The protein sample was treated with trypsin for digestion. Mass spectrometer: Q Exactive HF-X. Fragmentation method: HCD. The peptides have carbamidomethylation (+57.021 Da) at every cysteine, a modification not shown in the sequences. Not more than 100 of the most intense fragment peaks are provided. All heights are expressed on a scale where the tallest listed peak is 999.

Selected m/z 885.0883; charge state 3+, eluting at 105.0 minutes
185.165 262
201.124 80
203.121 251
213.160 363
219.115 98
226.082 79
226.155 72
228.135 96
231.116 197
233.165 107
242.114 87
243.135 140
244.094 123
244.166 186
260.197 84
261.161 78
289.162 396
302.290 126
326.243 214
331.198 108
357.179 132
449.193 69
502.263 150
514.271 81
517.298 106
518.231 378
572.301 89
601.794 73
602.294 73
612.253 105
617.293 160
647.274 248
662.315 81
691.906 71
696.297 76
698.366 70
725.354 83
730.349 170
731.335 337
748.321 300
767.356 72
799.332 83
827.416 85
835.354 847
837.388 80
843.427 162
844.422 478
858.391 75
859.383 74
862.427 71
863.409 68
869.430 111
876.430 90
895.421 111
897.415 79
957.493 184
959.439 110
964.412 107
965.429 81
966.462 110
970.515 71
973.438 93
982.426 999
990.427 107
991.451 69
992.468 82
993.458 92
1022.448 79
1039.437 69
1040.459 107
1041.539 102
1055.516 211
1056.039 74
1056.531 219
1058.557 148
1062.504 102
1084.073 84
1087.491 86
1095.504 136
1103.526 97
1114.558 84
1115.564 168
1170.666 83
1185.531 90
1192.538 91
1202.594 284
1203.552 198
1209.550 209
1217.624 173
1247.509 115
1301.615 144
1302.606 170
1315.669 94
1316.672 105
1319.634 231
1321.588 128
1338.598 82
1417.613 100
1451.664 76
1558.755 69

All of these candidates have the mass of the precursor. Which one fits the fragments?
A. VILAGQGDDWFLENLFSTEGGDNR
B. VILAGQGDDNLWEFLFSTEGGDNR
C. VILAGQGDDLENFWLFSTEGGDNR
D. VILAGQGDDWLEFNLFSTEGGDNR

It's A: VILAGQGDDWFLENLFSTEGGDNR. The matched b and y ions number 17 for A, 11 for B, 11 for C and 13 for D.

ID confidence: very high, 99%
Annotation: 185.165 a(2) | 213.160 b(2) | 226.082 internal EGG-H2O | 244.094 internal EGG | 289.162 y(2) | 326.243 b(3) | 357.179 internal LEN | 518.231 y(5) | 647.274 y(6) | 748.321 y(7) | 835.354 y(8) | 869.430 b(9) | 964.412 y(9)-H2O | 982.426 y(9) | 1055.516 b(10) | 1095.504 y(10) | 1202.594 b(11) | 1209.550 y(11) | 1315.669 b(12) | 1316.672 b(12) 13C | 1338.598 y(12) | 1451.664 y(13) | 1558.755 b(14)